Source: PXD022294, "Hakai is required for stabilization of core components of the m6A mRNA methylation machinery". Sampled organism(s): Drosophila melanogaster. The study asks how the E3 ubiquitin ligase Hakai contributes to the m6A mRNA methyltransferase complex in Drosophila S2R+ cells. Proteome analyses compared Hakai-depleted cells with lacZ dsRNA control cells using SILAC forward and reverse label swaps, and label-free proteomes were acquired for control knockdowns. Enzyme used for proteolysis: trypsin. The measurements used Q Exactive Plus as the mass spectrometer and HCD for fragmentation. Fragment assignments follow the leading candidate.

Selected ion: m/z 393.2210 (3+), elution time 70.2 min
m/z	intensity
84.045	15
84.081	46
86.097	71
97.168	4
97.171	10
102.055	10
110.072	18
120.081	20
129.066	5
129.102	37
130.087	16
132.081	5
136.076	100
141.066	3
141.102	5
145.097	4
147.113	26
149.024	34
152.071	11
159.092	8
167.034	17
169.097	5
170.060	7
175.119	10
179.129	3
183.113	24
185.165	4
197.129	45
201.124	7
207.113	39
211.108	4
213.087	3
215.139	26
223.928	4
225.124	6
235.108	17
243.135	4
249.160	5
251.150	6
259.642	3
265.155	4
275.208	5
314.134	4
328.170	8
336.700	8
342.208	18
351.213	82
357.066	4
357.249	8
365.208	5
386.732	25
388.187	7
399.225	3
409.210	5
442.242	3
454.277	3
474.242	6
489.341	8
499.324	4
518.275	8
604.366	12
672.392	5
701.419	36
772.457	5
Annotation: 147.113 [y1 +K]; 275.208 [y2 +K]; 489.341 [y4 +TI]; 604.366 [y5 +D]; 701.419 [y6 +P]; 351.213 [y6^2+]; 772.457 [y7 +A]; 386.732 [y7^2+]; 243.135 [b2 +EL]; 129.102 [y1-H2O]; 130.087 [y1-NH3]; 342.208 [y6-H2O^2+]; 225.124 [b2-H2O]; 388.187 [b3-H2O]; 102.055 [a1]; 215.139 [a2]; 141.102 [internal-AP-CO]; 169.097 [internal-AP]; 207.113 [internal-YA-CO]; 213.087 [internal-PD]; 235.108 [internal-YA]; 314.134 [internal-PDT]; 84.045 [E-H2O immonium]; 84.081 [K-NH3 immonium]; 86.097 [L/I immonium]; 136.076 [Y immonium]
Potential peptides:
#1 ELYAPDTIKK	0.99
Modified residues: none | Calculated mass: 1176.6390 Da | Protein match: Myosin heavy chain 95F (jar, Q01989) | Position in protein: 105-114 | Protein's organism: Drosophila melanogaster | Order not fixed by the main ion series: E1-L2, T7-I8